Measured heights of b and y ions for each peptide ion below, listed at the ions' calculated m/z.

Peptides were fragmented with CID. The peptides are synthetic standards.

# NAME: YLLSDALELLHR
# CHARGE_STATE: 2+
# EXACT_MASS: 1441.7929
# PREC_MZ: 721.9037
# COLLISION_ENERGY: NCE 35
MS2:
277.155, 26 <b2>
312.178, 23 <y2>
390.239, 8 <b3>
390.740, 2 <y6(2+)>
425.262, 29 <y3>
426.259, 7 <y7(2+)>
477.271, 7 <b4>
483.772, 4 <y8(2+)>
527.288, 23 <y9(2+)>
538.346, 43 <y4>
583.830, 100 <y10(2+)>
592.298, 7 <b5>
634.848, 7 <b11(2+)>
640.372, 2 <y11(2+)>
663.335, 12 <b6>
667.389, 49 <y5>
776.419, 6 <b7>
780.473, 41 <y6>
851.510, 45 <y7>
905.461, 14 <b8>
966.537, 36 <y8>
1018.546, 15 <b9>
1053.569, 74 <y9>
1131.630, 9 <b10>
1166.653, 50 <y10>
1268.688, 16 <b11>

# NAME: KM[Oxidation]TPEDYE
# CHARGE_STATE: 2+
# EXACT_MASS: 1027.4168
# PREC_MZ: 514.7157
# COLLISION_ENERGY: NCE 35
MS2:
148.060, 13 <y1>
276.138, 17 <b2>
302.144, 3 <b5(2+)>
311.124, 46 <y2>
359.657, 8 <b6(2+)>
377.185, 60 <b3>
426.151, 15 <y3>
441.189, 54 <b7(2+)>
474.238, 5 <b4>
555.193, 3 <y4>
603.281, 23 <b5>
652.246, 74 <y5>
718.308, 72 <b6>
753.294, 15 <y6>
881.371, 100 <b7>
900.329, 4 <y7>

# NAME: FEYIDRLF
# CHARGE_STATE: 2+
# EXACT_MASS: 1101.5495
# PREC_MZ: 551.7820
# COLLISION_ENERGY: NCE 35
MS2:
166.086, 14 <y1>
277.118, 57 <b2>
279.170, 7 <y2>
412.701, 3 <b6(2+)>
413.727, 6 <y6(2+)>
435.271, 16 <y3>
440.182, 27 <b3>
469.243, 33 <b7(2+)>
478.248, 9 <y7(2+)>
663.382, 28 <y5>
824.394, 13 <b6>
826.446, 100 <y6>
937.478, 33 <b7>
955.488, 6 <y7>

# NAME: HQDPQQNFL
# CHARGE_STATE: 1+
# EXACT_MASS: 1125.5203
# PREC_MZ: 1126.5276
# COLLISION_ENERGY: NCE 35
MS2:
381.152, 4 <b3>
521.272, 6 <y4>
606.263, 8 <b5>
649.330, 3 <y5>
734.322, 17 <b6>
746.383, 100 <y6>
848.365, 28 <b7>
861.410, 29 <y7>
989.469, 9 <y8>
995.433, 57 <b8>

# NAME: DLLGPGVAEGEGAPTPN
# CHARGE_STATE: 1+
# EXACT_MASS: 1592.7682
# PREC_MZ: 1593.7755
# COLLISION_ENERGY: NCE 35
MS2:
652.366, 2 <b7>
685.315, 2 <y7>
723.404, 2 <b8>
742.337, 11 <y8>
852.446, 4 <b9>
871.379, 6 <y9>
909.468, 2 <b10>
942.416, 12 <y10>
1038.510, 15 <b11>
1095.532, 7 <b12>
1166.569, 100 <b13>
1195.559, 20 <y13>
1252.580, 43 <y14>
1263.622, 2 <b14>
1364.669, 40 <b15>
1365.664, 14 <y15>
1461.722, 3 <b16>
1478.749, 2 <y16>

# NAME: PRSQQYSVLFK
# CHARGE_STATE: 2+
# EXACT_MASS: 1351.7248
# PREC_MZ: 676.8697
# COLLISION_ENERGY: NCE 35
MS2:
254.161, 4 <b2>
294.181, 29 <y2>
299.159, 1 <b5(2+)>
341.193, 1 <b3>
380.690, 2 <b6(2+)>
407.265, 19 <y3>
424.206, 5 <b7(2+)>
442.747, 1 <y7(2+)>
469.252, 3 <b4>
473.741, 10 <b8(2+)>
506.334, 5 <y4>
530.283, 12 <b9(2+)>
593.366, 8 <y5>
597.310, 10 <b5>
603.817, 3 <b10(2+)>
628.343, 2 <y10(2+)>
756.429, 5 <y6>
760.374, 13 <b6>
847.406, 10 <b7>
884.488, 2 <y7>
946.474, 58 <b8>
1012.546, 1 <y8>
1059.558, 100 <b9>
1099.578, 10 <y9>
1206.627, 41 <b10>

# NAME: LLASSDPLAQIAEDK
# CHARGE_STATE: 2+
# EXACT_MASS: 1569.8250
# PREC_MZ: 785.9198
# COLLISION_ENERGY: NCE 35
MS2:
227.175, 5 <b2>
262.140, 5 <y2>
298.213, 10 <b3>
385.245, 11 <b4>
387.703, 2 <y7(2+)>
391.182, 8 <y3>
444.245, 3 <y8(2+)>
462.219, 18 <y4>
472.277, 5 <b5>
492.772, 9 <y9(2+)>
550.285, 5 <y10(2+)>
575.304, 20 <y5>
587.304, 28 <b6>
593.801, 5 <y11(2+)>
637.317, 12 <y12(2+)>
672.836, 65 <y13(2+)>
684.356, 14 <b7>
703.362, 28 <y6>
729.378, 24 <y14(2+)>
774.399, 28 <y7>
797.440, 5 <b8>
868.477, 14 <b9>
887.483, 8 <y8>
984.536, 100 <y9>
996.536, 17 <b10>
1099.563, 30 <y10>
1109.620, 15 <b11>
1180.657, 7 <b12>
1186.595, 29 <y11>
1273.627, 26 <y12>
1309.700, 7 <b13>
1344.664, 24 <y13>
1424.727, 4 <b14>
1457.748, 1 <y14>

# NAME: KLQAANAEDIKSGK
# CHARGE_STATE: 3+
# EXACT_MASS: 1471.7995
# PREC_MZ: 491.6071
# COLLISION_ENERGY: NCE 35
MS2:
147.113, 3 <y1>
185.626, 4 <b3(2+)>
204.134, 4 <y2>
242.186, 11 <b2>
256.663, 1 <b5(2+)>
266.676, 38 <y5(2+)>
291.166, 29 <y3>
313.685, 7 <b6(2+)>
324.190, 25 <y6(2+)>
349.203, 14 <b7(2+)>
370.245, 12 <b3>
388.711, 12 <y7(2+)>
413.725, 7 <b8(2+)>
419.261, 33 <y4>
424.230, 30 <y8(2+)>
441.282, 16 <b4>
471.238, 22 <b9(2+)>
481.251, 14 <y9(2+)>
512.319, 21 <b5>
516.770, 11 <y10(2+)>
527.780, 3 <b10(2+)>
532.345, 29 <y5>
552.288, 41 <y11(2+)>
591.828, 12 <b11(2+)>
616.318, 32 <y12(2+)>
626.362, 32 <b6>
635.344, 10 <b12(2+)>
647.372, 77 <y6>
663.854, 27 <b13(2+)>
672.859, 100 <y13(2+)>
697.399, 32 <b7>
776.415, 32 <y7>
826.442, 10 <b8>
847.452, 11 <y8>
941.469, 25 <b9>
961.495, 4 <y9>
1032.532, 3 <y10>
1054.553, 5 <b10>
1103.569, 5 <y11>

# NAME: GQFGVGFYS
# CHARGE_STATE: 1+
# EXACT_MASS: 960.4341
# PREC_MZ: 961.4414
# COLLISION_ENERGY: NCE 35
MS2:
333.156, 3 <b3>
390.177, 2 <b4>
416.182, 2 <y3>
489.246, 20 <b5>
546.267, 8 <b6>
572.271, 6 <y5>
629.293, 16 <y6>
693.336, 43 <b7>
776.361, 47 <y7>
856.399, 100 <b8>

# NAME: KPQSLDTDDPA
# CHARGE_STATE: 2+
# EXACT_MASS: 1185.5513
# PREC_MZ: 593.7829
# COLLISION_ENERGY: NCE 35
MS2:
187.108, 21 <y2>
226.155, 2 <b2>
302.135, 6 <y3>
354.214, 2 <b3>
417.162, 1 <y4>
500.733, 4 <b9(2+)>
518.209, 5 <y5>
549.259, 25 <b10(2+)>
554.330, 7 <b5>
633.236, 4 <y6>
669.357, 6 <b6>
746.320, 1 <y7>
770.404, 4 <b7>
833.352, 4 <y8>
885.431, 11 <b8>
961.411, 2 <y9>
1000.458, 100 <b9>

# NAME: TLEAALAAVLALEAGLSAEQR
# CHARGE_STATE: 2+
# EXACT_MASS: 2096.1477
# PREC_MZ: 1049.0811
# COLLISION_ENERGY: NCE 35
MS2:
303.178, 9 <y2>
415.219, 2 <b4>
432.220, 24 <y3>
486.256, 3 <b5>
503.257, 63 <y4>
572.801, 5 <y11(2+)>
590.289, 89 <y5>
599.340, 1 <b6>
670.377, 2 <b7>
703.373, 41 <y6>
714.396, 2 <y14(2+)>
741.414, 5 <b8>
760.395, 100 <y7>
806.457, 4 <y16(2+)>
831.432, 55 <y8>
840.483, 14 <b9>
841.975, 15 <y17(2+)>
877.494, 2 <y18(2+)>
942.015, 8 <y19(2+)>
953.567, 21 <b10>
960.474, 46 <y9>
998.557, 3 <y20(2+)>
1024.604, 33 <b11>
1073.559, 28 <y10>
1137.688, 28 <b12>
1144.596, 26 <y11>
1257.680, 11 <y12>
1266.730, 27 <b13>
1337.767, 31 <b14>
1356.748, 5 <y13>
1394.789, 18 <b15>
1427.785, 3 <y14>
1498.822, 1 <y15>
1507.873, 31 <b16>
1594.905, 17 <b17>
1665.942, 2 <b18>
1794.985, 1 <b19>

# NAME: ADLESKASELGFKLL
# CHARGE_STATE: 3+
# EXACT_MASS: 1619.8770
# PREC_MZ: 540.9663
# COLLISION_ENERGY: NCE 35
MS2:
187.071, 5 <b2>
245.186, 5 <y2>
289.189, 1 <y5(2+)>
300.155, 5 <b3>
345.731, 15 <y6(2+)>
358.185, 1 <b7(2+)>
373.281, 5 <y3>
401.701, 2 <b8(2+)>
410.252, 3 <y7(2+)>
429.198, 8 <b4>
453.768, 3 <y8(2+)>
466.222, 18 <b9(2+)>
489.287, 1 <y9(2+)>
516.230, 4 <b5>
520.349, 26 <y4>
522.764, 47 <b10(2+)>
551.275, 8 <b11(2+)>
553.334, 4 <y10(2+)>
577.371, 100 <y5>
596.850, 33 <y11(2+)>
624.809, 3 <b12(2+)>
644.325, 3 <b6>
661.372, 28 <y12(2+)>
688.856, 11 <b13(2+)>
690.455, 15 <y6>
715.362, 2 <b7>
717.914, 69 <y13(2+)>
745.398, 62 <b14(2+)>
775.427, 6 <y14(2+)>
802.394, 4 <b8>
819.497, 2 <y7>
931.437, 23 <b9>
1248.611, 1 <b12>